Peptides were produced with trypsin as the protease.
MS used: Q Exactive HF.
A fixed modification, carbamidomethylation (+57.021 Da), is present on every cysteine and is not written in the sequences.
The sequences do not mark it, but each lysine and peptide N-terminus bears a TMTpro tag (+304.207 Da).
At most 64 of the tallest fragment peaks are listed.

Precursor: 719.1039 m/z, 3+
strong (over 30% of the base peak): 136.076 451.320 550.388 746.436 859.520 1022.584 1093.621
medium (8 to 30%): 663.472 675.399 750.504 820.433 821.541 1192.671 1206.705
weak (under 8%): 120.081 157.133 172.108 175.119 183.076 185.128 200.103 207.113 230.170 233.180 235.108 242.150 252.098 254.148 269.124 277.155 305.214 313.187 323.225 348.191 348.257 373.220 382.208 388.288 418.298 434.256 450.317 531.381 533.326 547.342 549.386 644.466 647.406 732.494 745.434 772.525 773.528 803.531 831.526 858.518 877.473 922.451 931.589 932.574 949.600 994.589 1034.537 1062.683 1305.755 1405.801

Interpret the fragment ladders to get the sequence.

The precursor, m/z 719.1039 with charge state 3+, has neutral mass 2154.290 Da.

Stepping through the y ions from the C-terminus, beginning from water plus a proton (19.018):
y1 451.320: +432.302 = K(+304.21)
y2 550.388: +99.068 = V
y3 663.472: +113.084 = L/I
y4 750.504: +87.032 = S
y5 821.541: +71.037 = A
y6 949.600: +128.059 = Q
y7 1062.683: +113.083 = L/I
Remaining mass between the last y ion and MH+: 1092.61 = an open gap

For the b series, read from the N-terminus and start from a proton (1.007):
b1 434.256: +433.249 = E with the terminal +304.21
b2 547.342: +113.086 = L/I
b3 675.399: +128.057 = Q
b4 746.436: +71.037 = A
b5 859.520: +113.084 = L/I
b6 1022.584: +163.064 = Y
b7 1093.621: +71.037 = A
b8 1206.705: +113.084 = L/I
b10 1405.801: +199.096 = a gap, perhaps A + Q

ELQALYALQASIVK matches; calculated mass 2154.291 Da. The mass differences alone cannot distinguish L from I.

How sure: near certain, 99%
Peak labels: [(136.08, "imm(Y)"), (157.13, "int(AL-CO)"), (172.11, "int(QA-CO)"), (185.13, "int(AL)"), (200.10, "int(QA)"), (207.11, "int(YA-CO)"), (235.11, "int(YA)"), (242.15, "int(LQ)"), (277.16, "int(LY)"), (305.21, "cleaved tag"), (313.19, "int(LQA)"), (348.19, "int(ALY)"), (434.26, "b1"), (451.32, "y1"), (547.34, "b2"), (550.39, "y2"), (647.41, "a3"), (663.47, "y3"), (675.40, "b3"), (732.49, "y4-H2O"), (746.44, "b4"), (750.50, "y4"), (803.53, "y5-H2O"), (821.54, "y5"), (831.53, "a5"), (859.52, "b5"), (931.59, "y6-H2O"), (932.57, "y6-NH3"), (949.60, "y6"), (994.59, "a6"), (1022.58, "b6"), (1062.68, "y7"), (1093.62, "b7"), (1206.71, "b8"), (1405.80, "b10")]